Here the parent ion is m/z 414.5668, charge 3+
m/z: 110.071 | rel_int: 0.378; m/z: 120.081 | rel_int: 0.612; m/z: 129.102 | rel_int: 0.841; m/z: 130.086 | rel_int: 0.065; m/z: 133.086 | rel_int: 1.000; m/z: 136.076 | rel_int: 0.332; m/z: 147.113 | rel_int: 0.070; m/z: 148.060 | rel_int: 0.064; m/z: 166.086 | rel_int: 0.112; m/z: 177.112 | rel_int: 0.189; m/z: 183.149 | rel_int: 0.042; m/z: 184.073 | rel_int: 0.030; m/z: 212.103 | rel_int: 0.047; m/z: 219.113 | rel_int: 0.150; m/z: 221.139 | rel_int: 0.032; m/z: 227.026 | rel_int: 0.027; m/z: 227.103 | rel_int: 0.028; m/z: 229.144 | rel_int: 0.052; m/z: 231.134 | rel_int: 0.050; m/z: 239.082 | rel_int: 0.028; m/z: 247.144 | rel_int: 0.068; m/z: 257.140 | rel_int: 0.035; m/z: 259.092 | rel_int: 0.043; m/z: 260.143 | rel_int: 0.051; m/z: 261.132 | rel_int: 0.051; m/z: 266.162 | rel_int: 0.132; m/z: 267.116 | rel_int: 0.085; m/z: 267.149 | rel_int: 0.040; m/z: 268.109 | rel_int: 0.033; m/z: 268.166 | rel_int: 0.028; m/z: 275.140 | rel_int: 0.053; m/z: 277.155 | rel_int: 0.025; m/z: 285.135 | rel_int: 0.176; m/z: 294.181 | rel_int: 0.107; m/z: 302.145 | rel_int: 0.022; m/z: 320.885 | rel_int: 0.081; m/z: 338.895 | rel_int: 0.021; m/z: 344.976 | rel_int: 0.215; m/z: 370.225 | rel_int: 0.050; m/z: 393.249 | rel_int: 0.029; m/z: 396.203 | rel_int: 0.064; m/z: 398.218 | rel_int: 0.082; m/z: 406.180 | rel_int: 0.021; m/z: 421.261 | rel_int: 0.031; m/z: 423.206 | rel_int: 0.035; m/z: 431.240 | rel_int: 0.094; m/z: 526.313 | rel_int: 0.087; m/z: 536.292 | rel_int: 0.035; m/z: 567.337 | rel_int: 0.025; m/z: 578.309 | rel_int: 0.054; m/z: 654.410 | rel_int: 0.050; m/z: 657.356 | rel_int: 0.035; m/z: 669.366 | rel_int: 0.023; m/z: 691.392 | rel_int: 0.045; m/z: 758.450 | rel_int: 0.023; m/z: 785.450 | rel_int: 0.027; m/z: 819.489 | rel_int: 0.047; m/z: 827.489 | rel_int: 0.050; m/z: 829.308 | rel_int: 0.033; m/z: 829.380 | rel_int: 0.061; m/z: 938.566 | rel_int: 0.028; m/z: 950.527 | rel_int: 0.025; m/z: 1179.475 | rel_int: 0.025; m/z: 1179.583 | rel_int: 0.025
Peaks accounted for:
110.071	Imm-H
120.081	Imm-F
136.076	Imm-Y
166.086	y1
267.149	b4-H2O 2+
275.140	b2-NH3
277.155	y2-NH3
294.181	y2
398.218	internal IFH
406.180	b3-NH3
423.206	b3
431.240	y3
526.313	internal KIFH
536.292	internal YMKI
578.309	y4
691.392	y5
819.489	y6
950.527	y7
Leading candidate: KYMKIFHKF [almost certain, 99%]
Modified residues: none; Theoretical neutral mass: 1240.6791 Da; Share of listed intensity explained: 34%; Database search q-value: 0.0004; Source protein: Zinc finger protein 681 (ZNF681, Q96N22); Order not fixed by the main ion series: K1-Y2

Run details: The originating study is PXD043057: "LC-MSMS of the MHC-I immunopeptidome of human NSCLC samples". The biological source of the sample is Homo sapiens. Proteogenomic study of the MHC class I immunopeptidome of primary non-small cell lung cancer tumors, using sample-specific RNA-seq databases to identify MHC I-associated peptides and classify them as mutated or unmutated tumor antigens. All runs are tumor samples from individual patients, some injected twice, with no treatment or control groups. Experimental condition: material: lung tumor tissue; clinical group: non-small cell lung carcinoma; extract: MHC class I immunoprecipitation (W6/32), eluted peptides. Protease treatment was omitted before the peptides were measured. Note that the instrument was orbitrap.